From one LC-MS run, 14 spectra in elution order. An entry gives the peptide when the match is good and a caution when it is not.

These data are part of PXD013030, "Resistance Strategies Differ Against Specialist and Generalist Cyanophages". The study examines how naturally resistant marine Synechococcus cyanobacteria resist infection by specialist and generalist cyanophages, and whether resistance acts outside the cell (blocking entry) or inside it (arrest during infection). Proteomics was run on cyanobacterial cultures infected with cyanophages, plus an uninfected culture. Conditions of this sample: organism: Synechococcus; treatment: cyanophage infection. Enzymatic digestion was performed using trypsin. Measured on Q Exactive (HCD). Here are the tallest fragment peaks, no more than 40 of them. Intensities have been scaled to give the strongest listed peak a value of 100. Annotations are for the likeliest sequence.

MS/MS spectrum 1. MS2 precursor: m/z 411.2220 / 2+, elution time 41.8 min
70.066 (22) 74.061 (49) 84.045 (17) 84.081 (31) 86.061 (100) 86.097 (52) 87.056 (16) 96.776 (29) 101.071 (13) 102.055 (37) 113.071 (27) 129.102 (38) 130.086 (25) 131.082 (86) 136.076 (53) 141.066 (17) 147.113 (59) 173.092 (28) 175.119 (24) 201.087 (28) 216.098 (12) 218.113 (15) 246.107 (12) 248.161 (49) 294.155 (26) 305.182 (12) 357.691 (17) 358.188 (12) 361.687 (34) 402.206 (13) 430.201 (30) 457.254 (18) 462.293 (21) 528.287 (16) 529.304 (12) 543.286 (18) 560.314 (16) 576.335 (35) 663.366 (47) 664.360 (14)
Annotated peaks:
| m/z | ion |
|---|---|
| 147.113 | y1 +K |
| 248.161 | y2 +T |
| 462.293 | y4 +TI |
| 576.335 | y5 +N |
| 663.366 | y6 +S |
| 246.107 | b2 +(+57.02)-TS |
| 129.102 | y1-H2O |
| 130.086 | y1-NH3 |
| 131.082 | a1 |
| 218.113 | a2 |
| 74.061 | imm. T |
| 84.081 | imm. K-NH3 |
| 86.097 | imm. L/I |
| 87.056 | imm. N |
Potential peptides:
  (+57.02)-TSNTITK (confidence 85%)
  something else (confidence 15%)

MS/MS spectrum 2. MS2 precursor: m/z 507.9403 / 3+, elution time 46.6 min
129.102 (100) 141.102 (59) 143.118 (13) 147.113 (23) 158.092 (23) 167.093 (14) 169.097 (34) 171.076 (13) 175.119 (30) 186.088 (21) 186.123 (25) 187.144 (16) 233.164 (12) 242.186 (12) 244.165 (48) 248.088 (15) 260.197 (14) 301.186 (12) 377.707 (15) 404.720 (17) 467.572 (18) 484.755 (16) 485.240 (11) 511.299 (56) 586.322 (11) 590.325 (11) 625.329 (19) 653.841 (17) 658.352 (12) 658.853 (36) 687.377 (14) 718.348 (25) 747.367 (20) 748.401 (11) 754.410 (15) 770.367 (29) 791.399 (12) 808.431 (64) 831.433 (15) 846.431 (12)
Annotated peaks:
| m/z | ion |
|---|---|
| 175.119 | y1 +R |
| 511.299 | y5 |
| 808.431 | y8 +PAE |
| 404.720 | y8²⁺ |
| 625.329 | y12²⁺ |
| 485.240 | b4 |
| 158.092 | y1-NH3 |
| 791.399 | y8-NH3 |
Potential peptides:
  K(+57.02)SPDTKPAEPAAPR (confidence 15%)
  KSPD(+57.02)TKPAEPAAPR (confidence 10%)
  (+57.02)-KSPDTKPAEPAAPR (confidence 10%)
  something else (confidence 65%)
Localization is not certain.

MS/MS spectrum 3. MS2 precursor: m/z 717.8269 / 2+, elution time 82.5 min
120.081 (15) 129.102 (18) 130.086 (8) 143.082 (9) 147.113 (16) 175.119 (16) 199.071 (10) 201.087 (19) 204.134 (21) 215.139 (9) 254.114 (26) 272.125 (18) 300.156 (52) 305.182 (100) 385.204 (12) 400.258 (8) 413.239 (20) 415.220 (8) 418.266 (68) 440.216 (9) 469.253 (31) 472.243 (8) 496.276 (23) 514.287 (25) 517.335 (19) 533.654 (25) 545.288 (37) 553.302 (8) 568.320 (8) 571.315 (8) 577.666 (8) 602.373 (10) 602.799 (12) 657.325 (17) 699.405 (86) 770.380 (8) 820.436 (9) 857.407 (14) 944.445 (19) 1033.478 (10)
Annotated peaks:
| m/z | ion |
|---|---|
| 147.113 | y1 +K |
| 820.436 | y7 |
| 545.288 | y10²⁺ +PAT |
| 602.799 | y11²⁺ +D |
| 129.102 | y1-H2O |
| 130.086 | y1-NH3 |
| 120.081 | imm. F |
Potential peptides:
  N(+0.98)DDPATASRPFDK (confidence 75%)
  something else (confidence 25%)

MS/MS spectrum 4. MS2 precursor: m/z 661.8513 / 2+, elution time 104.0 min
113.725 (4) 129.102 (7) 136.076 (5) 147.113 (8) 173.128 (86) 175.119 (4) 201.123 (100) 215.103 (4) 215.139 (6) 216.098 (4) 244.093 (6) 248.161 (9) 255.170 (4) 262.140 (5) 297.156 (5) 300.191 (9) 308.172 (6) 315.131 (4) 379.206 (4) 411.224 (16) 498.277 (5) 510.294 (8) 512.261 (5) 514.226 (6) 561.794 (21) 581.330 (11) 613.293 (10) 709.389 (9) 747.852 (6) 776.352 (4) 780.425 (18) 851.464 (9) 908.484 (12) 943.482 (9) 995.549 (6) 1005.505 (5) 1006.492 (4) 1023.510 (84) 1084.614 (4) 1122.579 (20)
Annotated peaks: none made
Potential peptides: no peptide assigned

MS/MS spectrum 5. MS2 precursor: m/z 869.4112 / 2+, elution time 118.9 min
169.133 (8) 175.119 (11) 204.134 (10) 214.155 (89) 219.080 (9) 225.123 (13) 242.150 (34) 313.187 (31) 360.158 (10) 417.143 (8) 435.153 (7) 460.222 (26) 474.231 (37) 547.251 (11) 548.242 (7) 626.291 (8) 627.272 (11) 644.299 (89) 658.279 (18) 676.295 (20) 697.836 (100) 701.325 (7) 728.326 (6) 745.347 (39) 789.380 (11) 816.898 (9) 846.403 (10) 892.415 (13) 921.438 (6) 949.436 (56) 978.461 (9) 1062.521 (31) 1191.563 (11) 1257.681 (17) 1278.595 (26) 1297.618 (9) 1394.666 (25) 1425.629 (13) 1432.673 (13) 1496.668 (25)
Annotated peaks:
| m/z | ion |
|---|---|
| 204.134 | y2 +GK |
| 644.299 | y6 |
| 745.347 | y7 +T |
| 892.415 | y8 +F |
| 949.436 | y9 +G |
| 1062.521 | y10 +L |
| 1278.595 | y12 +SE |
| 1425.629 | y13 +M(+15.99) |
| 1496.668 | y14 +A |
| 242.150 | b2 +(+57.02)-AI |
| 313.187 | b3 +A |
| 460.222 | b4 +M(+15.99) |
| 547.251 | b5 +S |
| 676.295 | b6 +E |
| 789.380 | b7 +L |
| 846.403 | b8 +G |
| 1191.563 | b11 +FTP |
| 626.291 | y6-H2O |
| 627.272 | y6-NH3 |
| 728.326 | y7-NH3 |
| 1432.673 | y14-CH4SO |
| 214.155 | a2 |
| 219.080 | int. AM(+15.99) |
| 435.153 | int. AM(+15.99)SE |
Potential peptides:
  (+57.02)-AIAM(+15.99)SELGFTPNNDGK (confidence 70%)
  something else (confidence 30%)

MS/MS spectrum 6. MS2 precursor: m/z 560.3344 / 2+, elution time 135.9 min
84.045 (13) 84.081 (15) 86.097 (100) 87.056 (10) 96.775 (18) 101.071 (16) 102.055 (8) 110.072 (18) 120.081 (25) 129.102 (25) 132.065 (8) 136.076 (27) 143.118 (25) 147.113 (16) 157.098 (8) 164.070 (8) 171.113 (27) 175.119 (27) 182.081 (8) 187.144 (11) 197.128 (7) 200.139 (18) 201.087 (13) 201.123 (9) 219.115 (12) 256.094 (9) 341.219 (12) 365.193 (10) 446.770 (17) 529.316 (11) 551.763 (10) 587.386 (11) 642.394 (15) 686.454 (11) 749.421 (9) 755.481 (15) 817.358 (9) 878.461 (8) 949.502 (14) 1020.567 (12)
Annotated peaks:
| m/z | ion |
|---|---|
| 175.119 | y1 +R |
| 529.316 | y5 |
| 642.394 | y6 +L |
| 755.481 | y7 +L |
| 446.770 | y8²⁺ +H |
| 365.193 | b3 +(+57.02)-GLH |
| 87.056 | a1 |
| 200.139 | a2 |
| 86.097 | imm. L/I |
| 110.072 | imm. H |
Potential peptides:
  (+57.02)-GLHLLSGLPR (confidence 60%)
  GLH(+57.02)LLSGLPR (confidence 10%)
  something else (confidence 30%)
Localization is not certain.

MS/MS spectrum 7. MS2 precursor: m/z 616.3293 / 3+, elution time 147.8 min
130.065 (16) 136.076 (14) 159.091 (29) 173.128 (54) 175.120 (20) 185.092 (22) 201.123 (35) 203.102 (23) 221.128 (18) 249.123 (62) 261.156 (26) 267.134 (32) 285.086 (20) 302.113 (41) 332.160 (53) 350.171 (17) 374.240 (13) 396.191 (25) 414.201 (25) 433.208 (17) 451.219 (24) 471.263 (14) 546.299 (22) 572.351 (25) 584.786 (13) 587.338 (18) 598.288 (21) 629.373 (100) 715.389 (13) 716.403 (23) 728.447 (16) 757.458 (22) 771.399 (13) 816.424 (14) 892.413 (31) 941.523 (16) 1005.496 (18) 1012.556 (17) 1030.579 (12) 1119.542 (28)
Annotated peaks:
| m/z | ion |
|---|---|
| 175.120 | y1 +R |
| 572.351 | y6 |
| 629.373 | y7 +G |
| 728.447 | y8 +V |
| 201.123 | b2 +SL |
| 892.413 | b8 |
| 1005.496 | b9 +L |
| 1119.542 | b10 +N |
| 173.128 | a2 |
Potential peptides:
  SLGH(+57.02)PVEDLNVGGGLGIR (confidence 20%)
  SLGHPVE(+57.02)DLNVGGGLGIR (confidence 5%)
  SLGHPVED(+57.02)LNVGGGLGIR (confidence 5%)
  something else (confidence 70%)
Localization is not certain.

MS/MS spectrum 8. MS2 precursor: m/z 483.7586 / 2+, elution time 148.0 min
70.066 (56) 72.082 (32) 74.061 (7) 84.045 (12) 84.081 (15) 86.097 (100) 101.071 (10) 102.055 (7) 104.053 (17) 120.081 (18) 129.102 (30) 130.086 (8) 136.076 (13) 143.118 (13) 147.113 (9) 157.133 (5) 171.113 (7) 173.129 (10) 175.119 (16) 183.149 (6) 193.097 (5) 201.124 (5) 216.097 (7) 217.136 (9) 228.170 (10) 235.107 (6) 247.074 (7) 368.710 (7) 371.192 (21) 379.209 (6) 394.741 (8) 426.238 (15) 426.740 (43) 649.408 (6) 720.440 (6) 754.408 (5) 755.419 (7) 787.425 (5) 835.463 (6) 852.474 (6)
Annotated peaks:
| m/z | ion |
|---|---|
| 175.119 | y1 +R |
| 649.408 | y5 |
| 720.440 | y6 +A |
| 835.463 | y7 +D |
| 247.074 | b2 +MD |
| 74.061 | imm. T |
| 86.097 | imm. L/I |
| 104.053 | imm. M |
| 120.081 | imm. F |
Potential peptides:
  MDAFLTIR (confidence 75%)
  something else (confidence 25%)

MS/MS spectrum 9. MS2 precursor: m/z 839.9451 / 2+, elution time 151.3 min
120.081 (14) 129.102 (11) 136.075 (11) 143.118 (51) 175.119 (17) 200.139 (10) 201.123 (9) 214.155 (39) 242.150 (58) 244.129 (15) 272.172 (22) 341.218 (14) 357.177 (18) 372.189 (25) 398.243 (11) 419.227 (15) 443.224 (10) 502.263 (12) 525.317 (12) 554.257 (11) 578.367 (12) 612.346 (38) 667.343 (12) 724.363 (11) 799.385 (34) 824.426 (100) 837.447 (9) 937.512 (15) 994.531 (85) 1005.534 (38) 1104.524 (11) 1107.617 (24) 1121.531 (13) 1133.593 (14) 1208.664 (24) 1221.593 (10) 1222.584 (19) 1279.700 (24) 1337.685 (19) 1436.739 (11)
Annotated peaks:
| m/z | ion |
|---|---|
| 175.119 | y1 +R |
| 272.172 | y2 +P |
| 525.317 | y5 +PGV |
| 612.346 | y6 +S |
| 824.426 | y8 +PD |
| 937.512 | y9 +L |
| 994.531 | y10 +G |
| 1107.617 | y11 +L |
| 1208.664 | y12 +T |
| 1279.700 | y13 +A |
| 554.257 | b7-H2O |
| 667.343 | b8-H2O |
| 724.363 | b9-H2O |
| 837.447 | b10-H2O |
Potential peptides:
  AGS(+27.99)GVATLGLPDSPGVPR (confidence 80%)
  something else (confidence 20%)

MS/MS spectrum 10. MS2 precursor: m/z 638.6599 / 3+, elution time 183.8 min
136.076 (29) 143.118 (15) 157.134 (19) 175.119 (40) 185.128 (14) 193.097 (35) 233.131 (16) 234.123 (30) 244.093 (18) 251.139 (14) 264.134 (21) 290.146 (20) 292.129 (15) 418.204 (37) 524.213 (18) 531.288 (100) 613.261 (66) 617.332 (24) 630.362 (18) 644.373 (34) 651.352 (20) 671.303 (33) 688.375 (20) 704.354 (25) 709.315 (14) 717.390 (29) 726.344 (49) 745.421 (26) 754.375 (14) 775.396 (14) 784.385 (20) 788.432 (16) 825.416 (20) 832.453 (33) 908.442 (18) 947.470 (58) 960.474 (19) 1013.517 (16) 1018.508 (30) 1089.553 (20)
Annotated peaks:
| m/z | ion |
|---|---|
| 175.119 | y1 +R |
| 418.204 | y3 +NE |
| 531.288 | y4 +L |
| 644.373 | y5 +I |
| 745.421 | y6 +T |
| 832.453 | y7 +S |
| 947.470 | y8 +D |
| 1018.508 | y9 +A |
| 1089.553 | y10 +A |
| 651.352 | y12²⁺ +LV |
| 292.129 | b2 +(+57.02)-YA |
| 613.261 | b5 +SYA |
| 726.344 | b6 +L |
| 825.416 | b7 +V |
| 524.213 | b4-H2O |
| 193.097 | a1 |
| 264.134 | a2 |
| 157.134 | int. AL-CO |
| 185.128 | int. AL |
| 244.093 | int. NE |
| 136.076 | imm. Y |
Potential peptides:
  (+57.02)-YASYALVAADSTILNER (confidence 70%)
  something else (confidence 30%)

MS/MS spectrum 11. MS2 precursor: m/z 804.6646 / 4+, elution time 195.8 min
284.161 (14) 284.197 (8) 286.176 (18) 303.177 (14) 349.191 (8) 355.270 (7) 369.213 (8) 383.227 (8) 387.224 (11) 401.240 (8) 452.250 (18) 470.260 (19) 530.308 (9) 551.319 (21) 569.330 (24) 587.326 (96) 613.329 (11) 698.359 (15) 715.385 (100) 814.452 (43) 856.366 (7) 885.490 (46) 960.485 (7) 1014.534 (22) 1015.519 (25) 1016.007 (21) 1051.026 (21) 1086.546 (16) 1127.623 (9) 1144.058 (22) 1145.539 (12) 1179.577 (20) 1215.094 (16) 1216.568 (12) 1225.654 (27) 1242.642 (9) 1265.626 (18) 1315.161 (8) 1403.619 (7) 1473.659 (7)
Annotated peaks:
| m/z | ion |
|---|---|
| 303.177 | y2 +QR |
| 530.308 | y4 +NI |
| 587.326 | y5 +G |
| 715.385 | y6 +Q |
| 814.452 | y7 +V |
| 885.490 | y8 +A |
| 1014.534 | y9 +E |
| 1127.623 | y10 +L |
| 1242.642 | y11 +D |
| 1051.026 | y19²⁺ |
| 1086.546 | y20²⁺ +A |
| 1144.058 | y21²⁺ +D |
| 1179.577 | y22²⁺ +A |
| 1215.094 | y23²⁺ +A |
| 1265.626 | y24²⁺ +T |
| 286.176 | b3 +SVV |
| 387.224 | b4 +T |
| 1315.161 | b26²⁺ |
| 698.359 | y6-NH3 |
| 369.213 | b4-H2O |
| 470.260 | b5-H2O |
| 569.330 | b6-H2O |
| 1225.654 | b14-H2O |
| 401.240 | int. VVTT |
Potential peptides:
  SVVTTVVTAADAAGRFPSQN(+0.98)DLEAVQGNIQR (confidence 75%)
  SVVTTVVTAADAAGRFPSQ(+0.98)NDLEAVQGNIQR (confidence 15%)
Localization is not certain.

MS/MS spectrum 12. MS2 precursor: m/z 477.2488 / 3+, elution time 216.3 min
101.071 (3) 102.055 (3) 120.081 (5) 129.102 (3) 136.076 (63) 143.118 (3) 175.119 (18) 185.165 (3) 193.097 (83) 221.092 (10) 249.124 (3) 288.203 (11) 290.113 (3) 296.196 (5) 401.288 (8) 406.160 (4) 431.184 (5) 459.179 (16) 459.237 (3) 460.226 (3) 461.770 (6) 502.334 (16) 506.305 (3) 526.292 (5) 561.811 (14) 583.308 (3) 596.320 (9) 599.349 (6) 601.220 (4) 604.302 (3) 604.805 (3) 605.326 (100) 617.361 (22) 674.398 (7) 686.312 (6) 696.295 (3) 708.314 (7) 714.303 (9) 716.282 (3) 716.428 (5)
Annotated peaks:
| m/z | ion |
|---|---|
| 175.119 | y1 +R |
| 288.203 | y2 +L |
| 401.288 | y3 +I |
| 502.334 | y4 +T |
| 617.361 | y5 +D |
| 716.428 | y6 +V |
| 526.292 | y9²⁺ +E(+21.98)AI |
| 561.811 | y10²⁺ +A |
| 605.326 | y11²⁺ +S |
| 221.092 | b2 +GY |
| 601.220 | b6 |
| 714.303 | b7 +I |
| 599.349 | y5-H2O |
| 596.320 | y11-H2O²⁺ |
| 290.113 | b3-H2O |
| 696.295 | b7-H2O |
| 193.097 | a2 |
| 686.312 | a7 |
| 136.076 | imm. Y |
Potential peptides:
  GYSAEAIVDTILR plus a sodium ion in place of a proton (+21.982 Da), site not determined (confidence 90%)

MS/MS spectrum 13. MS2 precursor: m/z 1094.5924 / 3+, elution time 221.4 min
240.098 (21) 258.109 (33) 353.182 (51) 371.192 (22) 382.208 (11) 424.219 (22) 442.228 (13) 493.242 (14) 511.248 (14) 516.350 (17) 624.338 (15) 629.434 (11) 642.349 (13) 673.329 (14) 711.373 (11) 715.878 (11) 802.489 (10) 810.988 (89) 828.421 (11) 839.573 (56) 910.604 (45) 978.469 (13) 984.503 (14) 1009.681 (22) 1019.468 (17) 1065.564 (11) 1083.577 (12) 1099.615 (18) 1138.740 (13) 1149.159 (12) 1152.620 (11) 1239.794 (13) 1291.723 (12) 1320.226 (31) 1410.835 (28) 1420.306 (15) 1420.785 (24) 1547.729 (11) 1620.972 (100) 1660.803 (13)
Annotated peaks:
| m/z | ion |
|---|---|
| 1420.785 | y27²⁺ |
| 258.109 | b2 +EQ |
| 371.192 | b3 +L |
| 442.228 | b4 +A |
| 642.349 | b6 +SL |
| 984.503 | b10 |
| 1083.577 | b11 +V |
| 1547.729 | b15 |
| 1660.803 | b16 +L |
| 802.489 | y15-H2O²⁺ |
| 240.098 | b2-H2O |
| 353.182 | b3-H2O |
| 424.219 | b4-H2O |
| 511.248 | b5-H2O |
| 624.338 | b6-H2O |
| 1065.564 | b11-H2O |
| 382.208 | int. PLGN |
Potential peptides:
  EQLASLGGEVVGEDYLPLGNTEVAPIIAK(+58.01)IK (confidence 30%)
  something else (confidence 70%)

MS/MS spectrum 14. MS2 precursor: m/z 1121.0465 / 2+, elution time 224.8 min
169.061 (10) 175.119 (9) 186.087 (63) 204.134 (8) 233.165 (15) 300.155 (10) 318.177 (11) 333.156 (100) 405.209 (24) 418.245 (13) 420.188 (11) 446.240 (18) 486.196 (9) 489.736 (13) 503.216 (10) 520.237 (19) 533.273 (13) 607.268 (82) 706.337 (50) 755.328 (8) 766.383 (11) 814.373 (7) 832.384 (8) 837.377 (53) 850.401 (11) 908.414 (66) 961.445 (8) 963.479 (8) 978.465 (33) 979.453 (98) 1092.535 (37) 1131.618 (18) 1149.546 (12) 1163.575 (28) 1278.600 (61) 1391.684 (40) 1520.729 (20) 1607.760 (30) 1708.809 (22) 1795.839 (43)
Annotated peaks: none made
Potential peptides: no reliable match